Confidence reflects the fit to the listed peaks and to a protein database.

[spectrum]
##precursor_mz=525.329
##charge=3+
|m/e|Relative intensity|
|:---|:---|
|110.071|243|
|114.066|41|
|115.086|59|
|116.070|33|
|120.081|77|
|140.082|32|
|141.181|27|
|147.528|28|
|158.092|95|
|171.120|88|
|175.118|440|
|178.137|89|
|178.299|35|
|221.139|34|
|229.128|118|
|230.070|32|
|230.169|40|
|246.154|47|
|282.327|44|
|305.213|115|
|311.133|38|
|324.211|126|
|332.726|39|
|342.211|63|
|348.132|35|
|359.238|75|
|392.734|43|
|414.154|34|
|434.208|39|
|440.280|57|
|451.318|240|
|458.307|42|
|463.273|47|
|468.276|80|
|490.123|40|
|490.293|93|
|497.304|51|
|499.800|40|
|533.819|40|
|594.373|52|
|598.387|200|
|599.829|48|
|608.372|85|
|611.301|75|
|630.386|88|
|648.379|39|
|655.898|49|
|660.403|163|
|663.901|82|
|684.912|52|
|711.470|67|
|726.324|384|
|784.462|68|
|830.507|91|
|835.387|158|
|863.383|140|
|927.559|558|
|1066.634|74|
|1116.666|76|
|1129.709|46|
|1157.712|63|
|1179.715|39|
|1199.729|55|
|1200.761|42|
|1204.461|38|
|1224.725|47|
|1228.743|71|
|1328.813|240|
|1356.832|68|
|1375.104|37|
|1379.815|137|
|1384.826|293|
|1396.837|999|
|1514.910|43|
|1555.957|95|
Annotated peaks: none
Proposed peptide: not identified
Observed mass: 1572.965 Da

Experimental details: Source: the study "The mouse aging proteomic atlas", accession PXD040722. The sample is from Mus musculus. Sample details: strain: C57BL/6J; genotype: wild type; mixed in run: ages 6, 15, 24 and 30 months. The protein sample was treated with trypsin for digestion. Which instrument? Orbitrap Fusion Lumos.